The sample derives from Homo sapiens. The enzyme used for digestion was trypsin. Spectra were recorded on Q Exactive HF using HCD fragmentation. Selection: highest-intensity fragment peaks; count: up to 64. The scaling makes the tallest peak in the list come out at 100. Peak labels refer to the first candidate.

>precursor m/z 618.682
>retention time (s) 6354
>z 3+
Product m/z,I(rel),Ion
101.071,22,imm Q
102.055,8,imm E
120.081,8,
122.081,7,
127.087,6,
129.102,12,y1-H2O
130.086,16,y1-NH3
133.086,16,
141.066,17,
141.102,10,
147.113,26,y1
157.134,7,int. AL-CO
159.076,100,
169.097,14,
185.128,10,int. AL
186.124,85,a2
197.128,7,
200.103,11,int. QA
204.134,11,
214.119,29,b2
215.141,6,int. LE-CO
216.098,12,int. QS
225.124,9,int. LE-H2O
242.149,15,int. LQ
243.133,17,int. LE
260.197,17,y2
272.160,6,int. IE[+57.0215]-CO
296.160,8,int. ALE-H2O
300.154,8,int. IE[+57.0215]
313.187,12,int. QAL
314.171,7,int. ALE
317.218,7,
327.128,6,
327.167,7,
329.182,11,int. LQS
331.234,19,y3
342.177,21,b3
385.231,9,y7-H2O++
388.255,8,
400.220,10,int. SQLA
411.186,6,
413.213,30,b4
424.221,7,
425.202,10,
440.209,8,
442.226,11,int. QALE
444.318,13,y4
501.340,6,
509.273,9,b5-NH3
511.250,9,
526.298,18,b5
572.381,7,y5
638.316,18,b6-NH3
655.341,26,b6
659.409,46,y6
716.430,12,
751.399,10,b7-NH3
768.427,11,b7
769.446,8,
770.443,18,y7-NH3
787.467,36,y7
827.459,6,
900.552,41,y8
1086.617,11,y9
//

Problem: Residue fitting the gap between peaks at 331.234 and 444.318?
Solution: Observed difference: 113.084. Matching residue: leucine or isoleucine (L/I). Residue mass: 113.084.

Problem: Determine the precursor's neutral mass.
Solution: 1853.024 Da; that is (m/z − 1.00728) times 3.

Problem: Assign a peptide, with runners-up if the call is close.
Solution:
* NVQALEIE[+57.0215]LQSQLALK | 90%

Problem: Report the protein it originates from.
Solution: Keratin, type I cytoskeletal 10 (KRT10, P13645), residues 371 to 386.

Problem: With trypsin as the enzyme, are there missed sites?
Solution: Count: 0.

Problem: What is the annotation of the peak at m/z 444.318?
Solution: m/z 444.318 corresponds to y4, i.e. the last 4 residues (LALK), charge 1+.

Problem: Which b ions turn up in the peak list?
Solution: b2, b3, b4, b5, b6 and b7.